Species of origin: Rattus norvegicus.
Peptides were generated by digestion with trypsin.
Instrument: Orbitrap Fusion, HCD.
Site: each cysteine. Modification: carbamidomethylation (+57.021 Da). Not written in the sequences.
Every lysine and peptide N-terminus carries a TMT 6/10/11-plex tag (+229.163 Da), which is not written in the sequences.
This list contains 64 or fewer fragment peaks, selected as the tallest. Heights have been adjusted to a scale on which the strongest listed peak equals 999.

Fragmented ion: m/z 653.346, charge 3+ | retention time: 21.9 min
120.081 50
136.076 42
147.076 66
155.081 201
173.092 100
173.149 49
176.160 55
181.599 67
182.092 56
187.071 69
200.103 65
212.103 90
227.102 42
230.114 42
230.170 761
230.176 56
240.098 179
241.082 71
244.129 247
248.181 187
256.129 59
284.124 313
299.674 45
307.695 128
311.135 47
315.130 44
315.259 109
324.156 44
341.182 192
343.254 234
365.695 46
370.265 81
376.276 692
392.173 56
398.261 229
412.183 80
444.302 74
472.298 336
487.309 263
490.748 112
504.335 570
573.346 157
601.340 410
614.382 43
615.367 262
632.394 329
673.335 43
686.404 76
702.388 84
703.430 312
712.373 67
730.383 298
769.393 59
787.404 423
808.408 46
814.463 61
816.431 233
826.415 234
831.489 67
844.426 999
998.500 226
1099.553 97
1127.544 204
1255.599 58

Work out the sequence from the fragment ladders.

The precursor's neutral mass is 1957.016 Da, given m/z 653.346 and charge 3+.

Take water plus a proton (19.018) as the start and read the y series from the C-terminus:
y1 376.276: +357.258 = K(+229.16)
y2 504.335: +128.059 = Q
y3 632.394: +128.059 = Q
y4 703.430: +71.036 = A
y5 831.489: +128.059 = Q
Going from the last y ion to the whole peptide (MH+): 1126.53 = a gap, not read here

Reading the b ions from the N-terminus, with a proton (1.007) as the start:
b1 343.254: +342.247 = L/I with the terminal +229.16
b2 472.298: +129.044 = E
b3 601.340: +129.042 = E
b4 730.383: +129.043 = E
b5 787.404: +57.021 = G
b6 844.426: +57.022 = G
b8 998.500: +154.074 = maybe G + P; order not shown
b9 1127.544: +129.044 = E
b10 1255.599: +128.055 = Q

So far the sequence reads LEEEGG[gap 154.074]EQAQQK, with masses in place of the unread parts. L stands for leucine or isoleucine, which have the same mass.

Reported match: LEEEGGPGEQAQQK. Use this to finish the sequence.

- PG: calculated 154.074, observed 154.074
Total: 1957.016 Da calculated, 1957.016 Da from the precursor.

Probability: 99%
Labelled peaks:
376.276	y1 +K
504.335	y2 +Q
632.394	y3 +Q
703.430	y4 +A
831.489	y5 +Q
343.254	b1 +L
472.298	b2 +E
601.340	b3 +E
730.383	b4 +E
787.404	b5 +G
844.426	b6 +G
998.500	b8 +PG
1127.544	b9 +E
1255.599	b10 +Q
487.309	y2-NH3
614.382	y3-H2O
615.367	y3-NH3
686.404	y4-NH3
814.463	y5-NH3
712.373	b4-H2O
769.393	b5-H2O
826.415	b6-H2O
315.259	a1
444.302	a2
573.346	a3
702.388	a4
816.431	a6
1099.553	a9
155.081	internal-GP
187.071	internal-EG
200.103	internal-QA
212.103	internal-GGP
284.124	internal-PGE
315.130	internal-GEQ
412.183	internal-PGEQ
230.170	cleaved tag